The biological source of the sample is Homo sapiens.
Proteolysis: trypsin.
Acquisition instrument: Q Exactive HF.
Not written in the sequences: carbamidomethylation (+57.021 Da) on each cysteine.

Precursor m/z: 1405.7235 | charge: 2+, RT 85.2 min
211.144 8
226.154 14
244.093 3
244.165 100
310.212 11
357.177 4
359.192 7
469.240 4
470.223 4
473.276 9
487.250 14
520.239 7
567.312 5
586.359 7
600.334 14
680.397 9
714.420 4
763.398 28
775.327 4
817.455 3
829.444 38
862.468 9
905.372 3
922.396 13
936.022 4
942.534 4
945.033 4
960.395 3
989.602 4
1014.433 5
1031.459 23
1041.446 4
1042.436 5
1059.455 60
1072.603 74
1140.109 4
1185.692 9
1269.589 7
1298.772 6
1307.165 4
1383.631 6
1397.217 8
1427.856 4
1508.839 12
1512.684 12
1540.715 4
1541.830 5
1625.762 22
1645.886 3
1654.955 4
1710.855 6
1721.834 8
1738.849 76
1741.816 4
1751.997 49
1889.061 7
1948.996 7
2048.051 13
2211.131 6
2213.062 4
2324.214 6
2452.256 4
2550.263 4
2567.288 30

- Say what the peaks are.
    244.17 y2 +PK
  359.19 y3 +D
  487.25 y4 +Q
  600.33 y5 +I
  763.40 y6 +Y
  862.47 y7 +V
  1072.60 y9 +PL
  1185.69 y10 +I
  1298.77 y11 +L
  714.42 y12^2+ +E
  1654.96 y14 +LN
  1752.00 y15 +P
  1889.06 y16 +H
  945.03 y16^2+
  1140.11 y19^2+ +ENF
  775.33 b7
  922.40 b8 +F
  1059.46 b9 +H
  1269.59 b11 +PL
  1383.63 b12 +N
  1512.68 b13 +E
  1625.76 b14 +L
  1738.85 b15 +I
  1949.00 b17 +PL
  2048.05 b18 +V
  2211.13 b19 +Y
  2324.21 b20 +I
  2452.26 b21 +Q
  2567.29 b22 +D
  226.15 y2-H2O
  469.24 y4-H2O
  470.22 y4-NH3
  936.02 y16-H2O^2+
  905.37 b8-NH3
  1041.45 b9-H2O
  1042.44 b9-NH3
  1721.83 b15-NH3
  2550.26 b22-NH3
  1031.46 a9
  1710.86 a15
  1397.22 p-NH3^2+
  211.14 internal PL
  244.09 internal EN
  310.21 internal PLV
  357.18 internal LNE
  473.28 internal PLVY
  520.24 internal YIQD
  567.31 internal PLNEL
  586.36 internal PLVYI
  680.40 internal PLNELI

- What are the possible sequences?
  VVSMDENFHPLNELIPLVYIQDPK, 0.99

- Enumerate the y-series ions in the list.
  y2, y3, y4, y5, y6, y7, y9, y10, y11, y12, y14, y15, y16 and y19.

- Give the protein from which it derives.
  Alpha-2-macroglobulin (A2M, P01023), residues 148 to 171.